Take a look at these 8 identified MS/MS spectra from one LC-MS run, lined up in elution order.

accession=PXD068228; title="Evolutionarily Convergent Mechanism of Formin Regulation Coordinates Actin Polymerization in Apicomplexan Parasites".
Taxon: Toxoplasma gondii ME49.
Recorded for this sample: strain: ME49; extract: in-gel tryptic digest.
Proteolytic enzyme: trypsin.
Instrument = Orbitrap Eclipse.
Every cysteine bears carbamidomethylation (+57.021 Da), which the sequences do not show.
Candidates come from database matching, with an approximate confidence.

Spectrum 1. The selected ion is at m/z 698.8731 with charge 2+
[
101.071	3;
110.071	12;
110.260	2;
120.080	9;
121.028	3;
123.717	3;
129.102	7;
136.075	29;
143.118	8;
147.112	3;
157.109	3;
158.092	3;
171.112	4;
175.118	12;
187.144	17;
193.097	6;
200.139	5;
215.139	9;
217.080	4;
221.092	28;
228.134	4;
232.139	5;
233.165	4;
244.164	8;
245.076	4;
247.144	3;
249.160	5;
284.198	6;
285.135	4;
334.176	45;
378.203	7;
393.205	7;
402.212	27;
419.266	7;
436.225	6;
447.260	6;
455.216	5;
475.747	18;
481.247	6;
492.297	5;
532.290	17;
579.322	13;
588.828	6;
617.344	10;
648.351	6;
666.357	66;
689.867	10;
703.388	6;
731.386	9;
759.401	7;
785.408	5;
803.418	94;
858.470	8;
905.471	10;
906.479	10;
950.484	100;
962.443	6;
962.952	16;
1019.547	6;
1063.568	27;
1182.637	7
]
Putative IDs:
* YGLLFHSSFIGR, 99%
Annotation: {"175.118": "y1", "232.139": "y2", "492.297": "y4", "579.322": "y5", "666.357": "y6", "803.418": "y7", "402.212": "y7^2", "950.484": "y8", "475.747": "y8^2", "1063.568": "y9", "532.290": "y9^2", "588.828": "y10^2", "617.344": "y11^2", "221.092": "b2", "334.176": "b3", "447.260": "b4", "731.386": "b6", "157.109": "y1-H2O", "158.092": "y1-NH3", "648.351": "y6-H2O", "785.408": "y7-H2O", "393.205": "y7-H2O^2", "193.097": "a2", "419.266": "a4", "703.388": "a6", "689.867": "precursor-H2O^2", "143.118": "internal GL-CO", "171.112": "internal GL", "284.198": "internal GLL", "285.135": "internal FH", "110.071": "imm(H)", "120.080": "imm(F)", "136.075": "imm(Y)"}

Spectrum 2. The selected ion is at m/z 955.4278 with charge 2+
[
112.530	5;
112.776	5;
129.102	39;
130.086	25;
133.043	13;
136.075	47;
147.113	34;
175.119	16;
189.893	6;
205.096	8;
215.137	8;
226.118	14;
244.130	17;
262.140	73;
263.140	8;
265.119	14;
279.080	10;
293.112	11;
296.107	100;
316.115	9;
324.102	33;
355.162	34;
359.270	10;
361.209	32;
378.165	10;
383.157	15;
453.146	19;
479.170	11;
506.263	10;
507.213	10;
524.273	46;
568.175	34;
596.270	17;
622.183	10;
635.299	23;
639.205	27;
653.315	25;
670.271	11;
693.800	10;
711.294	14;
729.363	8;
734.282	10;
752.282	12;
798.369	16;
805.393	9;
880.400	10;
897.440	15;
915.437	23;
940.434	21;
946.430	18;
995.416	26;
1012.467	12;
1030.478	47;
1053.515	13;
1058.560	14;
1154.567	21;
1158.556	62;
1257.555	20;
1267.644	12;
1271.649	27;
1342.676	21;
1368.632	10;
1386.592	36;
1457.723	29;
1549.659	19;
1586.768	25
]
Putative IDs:
* CYEDALKDYVEYVDK, 99%
Annotation: {"147.113": "y1", "262.140": "y2", "361.209": "y3", "524.273": "y4", "653.315": "y5", "915.437": "y7", "1030.478": "y8", "1158.556": "y9", "1271.649": "y10", "1342.676": "y11", "1457.723": "y12", "729.363": "y12^2", "1586.768": "y13", "324.102": "b2", "453.146": "b3", "568.175": "b4", "639.205": "b5", "752.282": "b6", "880.400": "b7", "995.416": "b8", "1257.555": "b10", "1386.592": "b11", "693.800": "b11^2", "1549.659": "b12", "129.102": "y1-H2O", "130.086": "y1-NH3", "244.130": "y2-H2O", "506.263": "y4-H2O", "635.299": "y5-H2O", "897.440": "y7-H2O", "1012.467": "y8-H2O", "734.282": "b6-H2O", "133.043": "a1", "296.107": "a2", "946.430": "precursor-H2O^2", "263.140": "internal YV", "265.119": "internal YE-CO", "293.112": "internal YE", "316.115": "internal EDA", "378.165": "internal DYV", "507.213": "internal DYVE", "136.075": "imm(Y)"}

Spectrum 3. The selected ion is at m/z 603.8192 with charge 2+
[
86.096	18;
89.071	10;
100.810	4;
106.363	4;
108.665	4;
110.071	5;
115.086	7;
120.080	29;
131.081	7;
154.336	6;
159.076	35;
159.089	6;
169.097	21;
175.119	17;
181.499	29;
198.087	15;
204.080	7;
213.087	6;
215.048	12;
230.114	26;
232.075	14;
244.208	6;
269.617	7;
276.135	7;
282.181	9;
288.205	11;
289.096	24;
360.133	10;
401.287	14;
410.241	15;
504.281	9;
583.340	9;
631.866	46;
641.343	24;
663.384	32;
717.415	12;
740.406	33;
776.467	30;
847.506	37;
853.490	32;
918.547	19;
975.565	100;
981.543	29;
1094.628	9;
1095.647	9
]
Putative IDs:
* ACGAALFDLLR, 99%
Annotation: {"175.119": "y1", "288.205": "y2", "401.287": "y3", "663.384": "y5", "776.467": "y6", "847.506": "y7", "918.547": "y8", "975.565": "y9", "232.075": "b2", "289.096": "b3", "360.133": "b4", "204.080": "a2", "86.096": "imm(L/I)", "120.080": "imm(F)"}
Probably co-isolated: TGAFGLPALQIVHESLR (3+, m/z 603.67): b2 159.076, b3 230.114, y4 504.281, y6 740.406, y7 853.490, y8 981.543, y9 1094.628

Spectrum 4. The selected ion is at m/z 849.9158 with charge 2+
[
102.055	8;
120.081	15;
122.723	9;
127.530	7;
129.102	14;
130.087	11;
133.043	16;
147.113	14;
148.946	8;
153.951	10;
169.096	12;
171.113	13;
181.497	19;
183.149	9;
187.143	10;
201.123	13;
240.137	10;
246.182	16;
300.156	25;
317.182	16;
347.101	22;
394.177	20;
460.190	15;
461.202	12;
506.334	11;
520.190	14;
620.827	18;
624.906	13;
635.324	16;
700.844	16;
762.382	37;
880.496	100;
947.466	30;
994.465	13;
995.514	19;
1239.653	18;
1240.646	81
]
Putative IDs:
* LGECPFDPGGYFIVK, 99%
Annotation: {"147.113": "y1", "246.182": "y2", "506.334": "y4", "880.496": "y8", "995.514": "y9", "1239.653": "y11", "171.113": "b2", "300.156": "b3", "460.190": "b4", "129.102": "y1-H2O", "130.087": "y1-NH3", "347.101": "internal GEC", "520.190": "internal CPFD", "635.324": "internal PGGYFI", "102.055": "imm(E)", "120.081": "imm(F)", "133.043": "imm(C(cam))"}

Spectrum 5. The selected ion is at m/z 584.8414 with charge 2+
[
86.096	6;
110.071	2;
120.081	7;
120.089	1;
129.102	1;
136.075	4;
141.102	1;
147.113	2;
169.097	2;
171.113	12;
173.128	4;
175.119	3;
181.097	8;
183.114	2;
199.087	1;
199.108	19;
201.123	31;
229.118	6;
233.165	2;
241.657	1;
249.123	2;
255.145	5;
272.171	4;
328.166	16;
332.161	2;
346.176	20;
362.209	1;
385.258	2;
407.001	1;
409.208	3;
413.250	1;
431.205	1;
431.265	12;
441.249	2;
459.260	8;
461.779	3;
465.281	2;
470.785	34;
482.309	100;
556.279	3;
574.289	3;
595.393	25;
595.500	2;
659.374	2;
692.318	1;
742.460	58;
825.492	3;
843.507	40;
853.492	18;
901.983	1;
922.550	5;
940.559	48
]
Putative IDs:
* DLPTFIPLPR, 99%
Annotation: {"175.119": "y1", "272.171": "y2", "385.258": "y3", "482.309": "y4", "595.393": "y5", "742.460": "y6", "843.507": "y7", "940.559": "y8", "470.785": "y8^2", "229.118": "b2", "574.289": "b5", "255.145": "y2-NH3", "465.281": "y4-NH3", "825.492": "y7-H2O", "413.250": "y7-H2O^2", "922.550": "y8-H2O", "461.779": "y8-H2O^2", "409.208": "b4-H2O", "556.279": "b5-H2O", "201.123": "a2", "171.113": "internal PT-CO", "181.097": "internal PT-H2O", "199.108": "internal PT", "249.123": "internal TF", "328.166": "internal PTF-H2O", "346.176": "internal PTF", "362.209": "internal TFI", "459.260": "internal LPTF", "86.096": "imm(L/I)", "120.081": "imm(F)"}

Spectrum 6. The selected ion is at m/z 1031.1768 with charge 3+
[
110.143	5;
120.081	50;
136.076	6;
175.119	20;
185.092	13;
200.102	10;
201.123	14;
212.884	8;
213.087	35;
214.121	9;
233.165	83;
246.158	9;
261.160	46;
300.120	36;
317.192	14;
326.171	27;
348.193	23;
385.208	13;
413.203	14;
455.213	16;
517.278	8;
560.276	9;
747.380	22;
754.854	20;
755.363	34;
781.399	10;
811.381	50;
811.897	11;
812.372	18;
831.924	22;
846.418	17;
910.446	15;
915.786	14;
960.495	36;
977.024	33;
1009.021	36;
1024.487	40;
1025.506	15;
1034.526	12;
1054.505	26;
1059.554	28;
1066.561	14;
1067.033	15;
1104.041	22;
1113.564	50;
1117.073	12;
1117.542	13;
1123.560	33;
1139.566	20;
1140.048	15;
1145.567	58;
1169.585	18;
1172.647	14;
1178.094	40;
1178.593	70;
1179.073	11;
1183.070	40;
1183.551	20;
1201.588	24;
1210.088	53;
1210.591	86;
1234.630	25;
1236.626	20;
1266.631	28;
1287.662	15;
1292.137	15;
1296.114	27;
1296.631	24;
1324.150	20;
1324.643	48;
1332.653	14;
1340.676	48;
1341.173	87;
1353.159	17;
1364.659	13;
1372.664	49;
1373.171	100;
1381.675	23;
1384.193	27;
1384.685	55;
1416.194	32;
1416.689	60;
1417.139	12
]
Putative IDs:
* FLSPDIEGTDGRLPNQDIVNVFM[Oxidation]AEAAR, 99%
Annotation: {"175.119": "y1", "246.158": "y2", "317.192": "y3", "517.278": "y5", "811.381": "y7", "910.446": "y8", "1024.487": "y9", "1123.560": "y10", "1236.626": "y11", "1009.021": "y18^2", "1117.073": "y20^2", "1145.567": "y21^2", "1210.088": "y22^2", "1266.631": "y23^2", "1324.150": "y24^2", "1372.664": "y25^2", "1416.194": "y26^2", "261.160": "b2", "348.193": "b3", "560.276": "b5", "1034.526": "b19^2", "747.380": "y7-CH4SO", "960.495": "y9-CH4SO", "1059.554": "y10-CH4SO", "1172.647": "y11-CH4SO", "977.024": "y18-CH4SO^2", "1113.564": "y21-CH4SO^2", "1178.094": "y22-CH4SO^2", "1201.588": "y22-NH3^2", "1234.630": "y23-CH4SO^2", "1340.676": "y25-CH4SO^2", "1384.193": "y26-CH4SO^2", "1384.685": "b13-NH3", "233.165": "a2", "1025.506": "precursor-NH3^3", "300.120": "internal SPD", "326.171": "internal PDI", "413.203": "internal LSPD", "455.213": "internal PDIE", "120.081": "imm(F)", "1178.593": "y22-CH4SO^2 13C", "1210.591": "y22^2 13C", "1324.643": "y24^2 13C", "1341.173": "y25-CH4SO^2 13C", "1373.171": "y25^2 13C", "1416.689": "y26^2 13C"}

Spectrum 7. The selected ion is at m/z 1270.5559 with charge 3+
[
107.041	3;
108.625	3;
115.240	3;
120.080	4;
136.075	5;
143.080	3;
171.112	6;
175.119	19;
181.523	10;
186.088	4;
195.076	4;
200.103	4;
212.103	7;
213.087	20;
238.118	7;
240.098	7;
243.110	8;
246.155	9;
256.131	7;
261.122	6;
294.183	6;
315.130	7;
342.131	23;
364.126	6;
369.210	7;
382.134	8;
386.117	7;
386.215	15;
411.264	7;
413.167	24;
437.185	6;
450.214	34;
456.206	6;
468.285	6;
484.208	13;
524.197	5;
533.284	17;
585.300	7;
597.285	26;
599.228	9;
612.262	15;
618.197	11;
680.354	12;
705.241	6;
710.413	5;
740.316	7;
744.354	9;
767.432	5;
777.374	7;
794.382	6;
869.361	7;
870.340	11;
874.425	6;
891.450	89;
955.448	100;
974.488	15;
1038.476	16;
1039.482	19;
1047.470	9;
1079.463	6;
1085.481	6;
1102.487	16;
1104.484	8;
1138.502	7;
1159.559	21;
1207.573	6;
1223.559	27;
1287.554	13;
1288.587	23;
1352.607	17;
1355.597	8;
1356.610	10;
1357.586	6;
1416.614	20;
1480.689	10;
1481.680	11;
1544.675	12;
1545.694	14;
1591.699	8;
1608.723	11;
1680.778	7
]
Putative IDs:
* EGGCSYSFGPTLVIGEPDEAAQQEGQM[Oxidation]PNFFGM[Oxidation]AR, 90%
Annotation: {"175.119": "y1", "246.155": "y2", "450.214": "y4", "597.285": "y5", "744.354": "y6", "955.448": "y8", "1102.487": "y9", "1287.554": "y11", "1416.614": "y12", "1544.675": "y13", "1355.597": "b13", "386.215": "y4-CH4SO", "533.284": "y5-CH4SO", "680.354": "y6-CH4SO", "891.450": "y8-CH4SO", "1223.559": "y11-CH4SO", "1352.607": "y12-CH4SO", "1608.723": "y14-CH4SO", "386.117": "b4-H2O", "238.118": "internal GPT-H2O", "256.131": "internal GPT", "315.130": "internal QEG", "342.131": "internal EPD", "411.264": "internal PTLV", "413.167": "internal PDEA", "484.208": "internal PDEAA", "612.262": "internal PDEAAQ", "120.080": "imm(F)", "136.075": "imm(Y)", "1356.610": "b13 13C"}

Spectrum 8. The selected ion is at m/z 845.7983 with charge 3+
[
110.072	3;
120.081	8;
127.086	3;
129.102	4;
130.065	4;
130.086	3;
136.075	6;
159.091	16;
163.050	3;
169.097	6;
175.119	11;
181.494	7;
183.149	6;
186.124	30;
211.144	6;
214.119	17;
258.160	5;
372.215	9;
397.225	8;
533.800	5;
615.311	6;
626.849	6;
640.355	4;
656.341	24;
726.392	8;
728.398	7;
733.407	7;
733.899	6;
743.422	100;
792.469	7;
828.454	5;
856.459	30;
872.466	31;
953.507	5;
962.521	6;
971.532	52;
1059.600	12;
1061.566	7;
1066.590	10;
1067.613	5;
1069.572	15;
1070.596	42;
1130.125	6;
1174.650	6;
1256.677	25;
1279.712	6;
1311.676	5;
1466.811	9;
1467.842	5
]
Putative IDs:
* NVPM[Oxidation]KEILQPLWVVEPPNFLR, 90%
Annotation: {"175.119": "y1", "743.422": "y6", "372.215": "y6^2", "872.466": "y7", "971.532": "y8", "1070.596": "y9", "1256.677": "y10", "1466.811": "y12", "214.119": "b2", "1069.572": "b9", "1279.712": "b11", "640.355": "b11^2", "733.407": "b12^2", "726.392": "y6-NH3", "953.507": "y8-H2O", "186.124": "a2", "183.149": "internal PL-CO", "211.144": "internal PL", "397.225": "internal PLW", "728.398": "internal PM[Oxidation]KEIL", "120.081": "imm(F)", "159.091": "imm(W)"}